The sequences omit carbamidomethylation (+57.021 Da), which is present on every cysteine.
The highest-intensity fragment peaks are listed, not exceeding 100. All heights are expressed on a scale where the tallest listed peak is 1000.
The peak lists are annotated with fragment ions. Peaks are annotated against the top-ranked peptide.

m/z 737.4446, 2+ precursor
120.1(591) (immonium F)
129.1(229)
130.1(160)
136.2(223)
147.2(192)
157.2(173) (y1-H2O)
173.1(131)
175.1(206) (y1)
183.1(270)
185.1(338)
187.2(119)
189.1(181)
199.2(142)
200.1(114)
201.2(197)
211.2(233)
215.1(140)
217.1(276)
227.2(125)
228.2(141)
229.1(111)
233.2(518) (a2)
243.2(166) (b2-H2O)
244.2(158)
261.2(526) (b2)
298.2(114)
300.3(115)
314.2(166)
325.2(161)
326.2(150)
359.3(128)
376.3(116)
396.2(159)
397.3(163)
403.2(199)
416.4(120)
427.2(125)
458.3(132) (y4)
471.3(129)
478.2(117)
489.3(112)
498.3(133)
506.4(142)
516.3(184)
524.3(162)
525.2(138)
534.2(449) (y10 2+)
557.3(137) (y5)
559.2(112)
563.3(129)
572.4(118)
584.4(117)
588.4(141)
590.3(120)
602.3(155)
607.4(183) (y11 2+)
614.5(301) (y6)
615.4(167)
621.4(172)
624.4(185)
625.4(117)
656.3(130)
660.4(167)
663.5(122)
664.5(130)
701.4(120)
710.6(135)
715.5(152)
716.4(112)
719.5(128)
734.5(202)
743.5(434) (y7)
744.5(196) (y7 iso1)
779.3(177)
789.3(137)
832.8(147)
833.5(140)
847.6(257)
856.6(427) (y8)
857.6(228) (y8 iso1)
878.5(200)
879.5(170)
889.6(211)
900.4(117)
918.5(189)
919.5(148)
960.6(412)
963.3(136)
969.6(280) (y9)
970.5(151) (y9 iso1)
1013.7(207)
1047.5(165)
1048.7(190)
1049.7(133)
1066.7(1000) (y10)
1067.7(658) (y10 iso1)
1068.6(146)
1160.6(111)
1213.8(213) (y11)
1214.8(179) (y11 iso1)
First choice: IFFPLIEGVGLLR
Confidence in the match: confident, 99%
Other candidates: none
Molecular formula: C73H116N16O16
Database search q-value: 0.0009
Taxon: Exaiptasia diaphana
Neutral mass: 1472.875 Da

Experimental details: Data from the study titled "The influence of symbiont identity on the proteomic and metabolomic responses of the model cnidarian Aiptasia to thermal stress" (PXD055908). Taxonomy: Exaiptasia diaphana. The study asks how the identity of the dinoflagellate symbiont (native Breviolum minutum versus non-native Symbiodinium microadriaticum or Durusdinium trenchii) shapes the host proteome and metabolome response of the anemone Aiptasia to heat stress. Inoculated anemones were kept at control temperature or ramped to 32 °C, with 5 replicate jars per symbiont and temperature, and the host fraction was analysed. Recorded for this sample: material: host tissue fraction (symbionts removed). Proteins were cut into peptides with trypsin. Instrument: Orbitrap Fusion Lumos (fragmentation by HCD). The fragment scans are low resolution (about ±0.5 m/z).